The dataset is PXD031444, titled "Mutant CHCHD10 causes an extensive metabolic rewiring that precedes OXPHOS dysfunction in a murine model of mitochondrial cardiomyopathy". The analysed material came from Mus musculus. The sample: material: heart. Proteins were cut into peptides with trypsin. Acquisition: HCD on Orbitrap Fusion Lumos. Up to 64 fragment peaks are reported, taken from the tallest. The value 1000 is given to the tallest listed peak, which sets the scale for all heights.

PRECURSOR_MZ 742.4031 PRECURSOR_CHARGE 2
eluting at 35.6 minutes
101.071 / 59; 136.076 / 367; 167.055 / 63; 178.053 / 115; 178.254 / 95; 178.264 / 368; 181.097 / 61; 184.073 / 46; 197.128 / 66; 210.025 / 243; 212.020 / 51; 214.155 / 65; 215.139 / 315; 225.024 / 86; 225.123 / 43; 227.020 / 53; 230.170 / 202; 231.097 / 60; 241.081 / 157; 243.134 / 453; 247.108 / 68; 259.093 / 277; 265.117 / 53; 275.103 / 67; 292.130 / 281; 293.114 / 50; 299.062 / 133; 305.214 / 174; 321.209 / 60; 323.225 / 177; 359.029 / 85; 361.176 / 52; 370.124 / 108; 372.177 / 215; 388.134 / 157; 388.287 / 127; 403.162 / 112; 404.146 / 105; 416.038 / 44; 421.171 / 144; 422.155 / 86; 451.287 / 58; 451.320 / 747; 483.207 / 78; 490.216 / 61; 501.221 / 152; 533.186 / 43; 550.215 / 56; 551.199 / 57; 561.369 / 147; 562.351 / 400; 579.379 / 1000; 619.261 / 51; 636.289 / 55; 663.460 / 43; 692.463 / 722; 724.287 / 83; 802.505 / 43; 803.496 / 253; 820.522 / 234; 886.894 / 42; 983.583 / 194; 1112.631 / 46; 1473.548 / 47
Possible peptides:
#1 LEEEYQIQK(tmtpro), 99%
Error: +1.7 ppm | Neutral mass: 1482.792 Da | Stretches of unproven order: L1-E2
Peak annotations:
101.071 / 59 imm. Q; 136.076 / 367 imm. Y; 167.055 / 63 ?; 178.053 / 115 ?; 178.254 / 95 ?; 178.264 / 368 ?; 181.097 / 61 ?; 184.073 / 46 ?; 197.128 / 66 ?; 210.025 / 243 ?; 212.020 / 51 ?; 214.155 / 65 ?; 215.139 / 315 a2; 225.024 / 86 ?; 225.123 / 43 b2-18; 227.020 / 53 ?; 230.170 / 202 ?; 231.097 / 60 int(EE-28); 241.081 / 157 int(EE-18); 243.134 / 453 b2; 247.108 / 68 ?; 259.093 / 277 int(EE); 265.117 / 53 int(EY-28); 275.103 / 67 int(EY-18); 292.130 / 281 int(YQ); 293.114 / 50 int(EY); 299.062 / 133 ?; 305.214 / 174 cleaved tag; 321.209 / 60 ?; 323.225 / 177 ?; 359.029 / 85 ?; 361.176 / 52 ?; 370.124 / 108 int(EEE-18); 372.177 / 215 b3; 388.134 / 157 int(EEE); 388.287 / 127 ?; 403.162 / 112 int(EYQ-18); 404.146 / 105 int(EEY-18); 416.038 / 44 ?; 421.171 / 144 int(EYQ); 422.155 / 86 int(EEY); 451.287 / 58 ?; 451.320 / 747 y1; 483.207 / 78 b4-18; 490.216 / 61 ?; 501.221 / 152 b4; 533.186 / 43 ?; 550.215 / 56 int(EEYQ); 551.199 / 57 int(EEEY); 561.369 / 147 y2-18; 562.351 / 400 y2-17; 579.379 / 1000 y2; 619.261 / 51 ?; 636.289 / 55 ?; 663.460 / 43 ?; 692.463 / 722 y3; 724.287 / 83 ?; 802.505 / 43 y4-18; 803.496 / 253 y4-17; 820.522 / 234 y4; 886.894 / 42 ?; 983.583 / 194 y5; 1112.631 / 46 y6; 1473.548 / 47 ?